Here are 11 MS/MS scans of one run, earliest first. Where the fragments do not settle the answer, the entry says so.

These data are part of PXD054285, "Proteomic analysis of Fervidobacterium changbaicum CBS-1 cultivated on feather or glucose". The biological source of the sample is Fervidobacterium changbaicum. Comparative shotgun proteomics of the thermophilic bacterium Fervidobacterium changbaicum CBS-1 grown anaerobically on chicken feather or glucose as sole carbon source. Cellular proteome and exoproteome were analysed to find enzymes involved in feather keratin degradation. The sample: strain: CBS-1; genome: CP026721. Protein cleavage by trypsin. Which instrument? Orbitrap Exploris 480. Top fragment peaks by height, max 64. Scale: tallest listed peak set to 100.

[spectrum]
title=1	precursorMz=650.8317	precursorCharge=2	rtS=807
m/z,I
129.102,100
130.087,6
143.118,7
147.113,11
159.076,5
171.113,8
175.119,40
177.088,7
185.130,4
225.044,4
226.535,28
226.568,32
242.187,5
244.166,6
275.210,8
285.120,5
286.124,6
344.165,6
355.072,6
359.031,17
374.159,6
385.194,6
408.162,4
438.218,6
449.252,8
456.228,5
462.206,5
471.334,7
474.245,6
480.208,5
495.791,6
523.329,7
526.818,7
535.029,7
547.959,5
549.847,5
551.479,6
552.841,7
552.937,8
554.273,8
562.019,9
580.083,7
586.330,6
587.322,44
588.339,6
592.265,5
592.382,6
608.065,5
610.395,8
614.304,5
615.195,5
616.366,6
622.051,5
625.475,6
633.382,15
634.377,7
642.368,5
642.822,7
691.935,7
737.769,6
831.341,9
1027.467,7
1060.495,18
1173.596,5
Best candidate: none found

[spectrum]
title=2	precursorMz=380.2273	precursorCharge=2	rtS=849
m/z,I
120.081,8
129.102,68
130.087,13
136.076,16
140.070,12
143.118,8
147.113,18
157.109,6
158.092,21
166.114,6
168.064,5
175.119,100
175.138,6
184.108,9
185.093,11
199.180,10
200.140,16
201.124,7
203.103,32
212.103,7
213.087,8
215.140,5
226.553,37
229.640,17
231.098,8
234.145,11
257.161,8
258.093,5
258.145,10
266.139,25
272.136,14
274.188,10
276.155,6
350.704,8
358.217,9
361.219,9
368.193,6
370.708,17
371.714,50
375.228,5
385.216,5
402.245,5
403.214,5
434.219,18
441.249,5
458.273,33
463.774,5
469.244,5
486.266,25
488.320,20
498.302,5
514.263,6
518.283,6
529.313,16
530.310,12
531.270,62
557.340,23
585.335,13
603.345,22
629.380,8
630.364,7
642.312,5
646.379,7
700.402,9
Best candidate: no confident match

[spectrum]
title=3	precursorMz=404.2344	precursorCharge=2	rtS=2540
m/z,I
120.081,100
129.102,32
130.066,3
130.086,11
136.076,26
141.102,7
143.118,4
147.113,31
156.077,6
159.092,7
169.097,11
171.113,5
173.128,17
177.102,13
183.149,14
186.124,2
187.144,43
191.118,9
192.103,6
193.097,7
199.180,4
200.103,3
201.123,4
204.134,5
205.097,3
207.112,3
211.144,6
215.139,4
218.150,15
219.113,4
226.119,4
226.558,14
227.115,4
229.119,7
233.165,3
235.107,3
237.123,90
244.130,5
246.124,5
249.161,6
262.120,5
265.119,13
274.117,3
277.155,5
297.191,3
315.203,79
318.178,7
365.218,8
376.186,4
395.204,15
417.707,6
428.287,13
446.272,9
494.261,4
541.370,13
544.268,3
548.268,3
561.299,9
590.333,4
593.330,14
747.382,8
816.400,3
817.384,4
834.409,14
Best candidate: TIVEFAK - likely, 80%
Interpreted peaks:
147.11 → y1
218.15 → y2
365.22 → y3
494.26 → y4
593.33 → y5
215.14 → b2
129.10 → y1-H2O
130.09 → y1-NH3
201.12 → y2-NH3
187.14 → a2
376.19 → VEF internal
120.08 → imm F
Probably co-isolated: LGGFSWDKNGK [z=3] - b2 171.11, y2 204.13, y3 318.18, y4 446.27, y5 561.30, y6 747.38, y7 834.41

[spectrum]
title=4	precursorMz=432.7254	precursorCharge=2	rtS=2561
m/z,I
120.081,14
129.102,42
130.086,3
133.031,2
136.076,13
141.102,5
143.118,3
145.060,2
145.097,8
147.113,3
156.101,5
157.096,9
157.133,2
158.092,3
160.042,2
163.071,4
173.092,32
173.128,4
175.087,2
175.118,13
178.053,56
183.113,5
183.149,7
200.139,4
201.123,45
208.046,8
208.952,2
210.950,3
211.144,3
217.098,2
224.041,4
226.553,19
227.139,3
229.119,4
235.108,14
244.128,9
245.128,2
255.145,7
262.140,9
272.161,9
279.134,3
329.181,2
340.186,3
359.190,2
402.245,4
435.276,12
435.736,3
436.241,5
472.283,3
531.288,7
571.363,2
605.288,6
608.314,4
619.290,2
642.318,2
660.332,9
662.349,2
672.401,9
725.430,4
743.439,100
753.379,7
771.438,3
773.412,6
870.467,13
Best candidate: unidentified

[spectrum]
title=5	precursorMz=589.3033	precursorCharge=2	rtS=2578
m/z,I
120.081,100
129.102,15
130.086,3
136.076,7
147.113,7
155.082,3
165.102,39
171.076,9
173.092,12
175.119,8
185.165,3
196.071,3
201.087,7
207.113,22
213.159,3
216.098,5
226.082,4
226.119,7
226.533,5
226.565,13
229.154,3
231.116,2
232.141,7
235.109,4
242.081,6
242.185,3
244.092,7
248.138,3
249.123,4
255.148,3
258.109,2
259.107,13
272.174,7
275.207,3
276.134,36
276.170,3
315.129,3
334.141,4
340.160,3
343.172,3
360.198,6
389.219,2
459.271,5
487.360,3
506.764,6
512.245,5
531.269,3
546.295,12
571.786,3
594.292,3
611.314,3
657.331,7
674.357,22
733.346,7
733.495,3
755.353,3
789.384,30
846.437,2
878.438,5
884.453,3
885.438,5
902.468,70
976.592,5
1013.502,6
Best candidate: FQLDQSVQGR - near certain, 99%
Interpreted peaks:
175.12 → y1
232.14 → y2
360.20 → y3
459.27 → y4
546.30 → y5
674.36 → y6
789.38 → y7
902.47 → y8
276.13 → b2
389.22 → b3
343.17 → y3-NH3
657.33 → y6-NH3
884.45 → y8-H2O
885.44 → y8-NH3
1013.50 → y9-NH3
506.76 → y9-H2O++
259.11 → b2-NH3
248.14 → a2
216.10 → QS internal
244.09 → DQ internal
120.08 → imm F

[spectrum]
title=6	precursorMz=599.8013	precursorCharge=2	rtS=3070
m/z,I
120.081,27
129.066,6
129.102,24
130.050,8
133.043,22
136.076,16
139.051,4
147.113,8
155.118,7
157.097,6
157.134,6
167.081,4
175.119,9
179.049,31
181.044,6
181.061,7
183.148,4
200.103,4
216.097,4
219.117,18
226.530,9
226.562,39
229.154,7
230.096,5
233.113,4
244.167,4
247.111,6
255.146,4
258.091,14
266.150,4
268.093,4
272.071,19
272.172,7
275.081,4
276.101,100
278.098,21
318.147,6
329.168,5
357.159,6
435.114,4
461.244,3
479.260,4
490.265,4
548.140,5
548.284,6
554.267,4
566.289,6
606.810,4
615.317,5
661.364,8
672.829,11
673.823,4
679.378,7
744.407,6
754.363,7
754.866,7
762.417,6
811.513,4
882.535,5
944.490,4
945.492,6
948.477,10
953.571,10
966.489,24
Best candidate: not identified

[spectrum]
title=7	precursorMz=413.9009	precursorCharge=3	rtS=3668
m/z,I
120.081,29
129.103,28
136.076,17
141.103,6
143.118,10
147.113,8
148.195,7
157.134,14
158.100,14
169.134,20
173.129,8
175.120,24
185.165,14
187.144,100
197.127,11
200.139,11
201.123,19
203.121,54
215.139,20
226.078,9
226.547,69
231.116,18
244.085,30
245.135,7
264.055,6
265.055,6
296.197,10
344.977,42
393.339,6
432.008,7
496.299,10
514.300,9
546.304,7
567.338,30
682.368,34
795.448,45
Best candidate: no confident match

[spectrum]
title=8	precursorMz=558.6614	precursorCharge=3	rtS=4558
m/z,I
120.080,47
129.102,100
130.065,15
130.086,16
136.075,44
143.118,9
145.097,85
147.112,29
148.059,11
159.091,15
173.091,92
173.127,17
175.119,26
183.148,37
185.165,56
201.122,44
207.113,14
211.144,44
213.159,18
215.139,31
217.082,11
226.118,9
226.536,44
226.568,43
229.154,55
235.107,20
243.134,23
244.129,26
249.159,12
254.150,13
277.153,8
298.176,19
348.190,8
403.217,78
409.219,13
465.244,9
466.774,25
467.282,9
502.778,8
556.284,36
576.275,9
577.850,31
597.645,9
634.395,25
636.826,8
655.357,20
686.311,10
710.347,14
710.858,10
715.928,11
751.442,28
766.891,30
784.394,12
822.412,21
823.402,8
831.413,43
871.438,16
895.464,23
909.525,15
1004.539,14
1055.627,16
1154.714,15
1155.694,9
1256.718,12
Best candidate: TAAYIVAINRVANAVK - very likely, 90%
Interpreted peaks:
147.11 → y1
1055.63 → y10
577.85 → y11++
634.40 → y12++
715.93 → y13++
751.44 → y14++
173.09 → b2
244.13 → b3
129.10 → y1-H2O
130.09 → y1-NH3
229.15 → y2-NH3
226.12 → b3-H2O
145.10 → a2
348.19 → AYI internal
136.08 → imm Y
Probably co-isolated: NKFGEVESEVFSFR [z=3] - y1 175.12, y3 409.22, y4 556.28, b5 576.28, y5 655.36, y6 784.39

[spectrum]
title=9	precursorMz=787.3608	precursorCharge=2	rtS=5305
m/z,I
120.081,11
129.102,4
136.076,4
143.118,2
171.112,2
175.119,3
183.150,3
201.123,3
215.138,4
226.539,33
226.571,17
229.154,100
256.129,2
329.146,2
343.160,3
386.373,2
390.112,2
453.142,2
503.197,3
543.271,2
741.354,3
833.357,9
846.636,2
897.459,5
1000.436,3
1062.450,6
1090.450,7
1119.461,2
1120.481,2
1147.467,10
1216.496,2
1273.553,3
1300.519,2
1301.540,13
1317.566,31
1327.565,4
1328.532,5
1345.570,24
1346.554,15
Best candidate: unidentified

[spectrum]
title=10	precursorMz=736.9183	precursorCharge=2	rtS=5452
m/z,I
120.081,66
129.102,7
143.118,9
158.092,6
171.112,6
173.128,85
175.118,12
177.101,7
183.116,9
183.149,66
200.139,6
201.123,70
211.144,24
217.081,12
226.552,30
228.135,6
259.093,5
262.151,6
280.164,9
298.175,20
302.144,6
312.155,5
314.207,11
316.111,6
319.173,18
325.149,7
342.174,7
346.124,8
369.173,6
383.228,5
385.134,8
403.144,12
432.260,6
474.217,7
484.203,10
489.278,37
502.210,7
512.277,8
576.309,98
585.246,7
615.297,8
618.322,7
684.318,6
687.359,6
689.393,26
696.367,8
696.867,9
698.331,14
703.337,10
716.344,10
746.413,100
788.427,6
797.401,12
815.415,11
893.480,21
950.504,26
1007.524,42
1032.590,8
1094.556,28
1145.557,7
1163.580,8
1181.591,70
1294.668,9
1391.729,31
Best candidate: no reliable match

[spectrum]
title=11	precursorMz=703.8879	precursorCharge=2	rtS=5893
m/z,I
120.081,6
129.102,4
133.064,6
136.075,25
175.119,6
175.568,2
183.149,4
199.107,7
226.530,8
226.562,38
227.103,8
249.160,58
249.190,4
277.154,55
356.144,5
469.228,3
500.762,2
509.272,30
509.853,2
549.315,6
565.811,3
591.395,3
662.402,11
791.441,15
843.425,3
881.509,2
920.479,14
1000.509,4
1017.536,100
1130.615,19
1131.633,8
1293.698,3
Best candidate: IYLPEELFNIR - near certain, 99%
Interpreted peaks:
175.12 → y1
549.32 → y4
662.40 → y5
791.44 → y6
920.48 → y7
1017.54 → y8
509.27 → y8++
1130.62 → y9
565.81 → y9++
1293.70 → y10
277.15 → b2
1000.51 → y8-NH3
500.76 → y8-NH3++
249.16 → a2
199.11 → PE-CO internal
227.10 → PE internal
356.14 → PEE internal
469.23 → LPEE internal
120.08 → imm F
136.08 → imm Y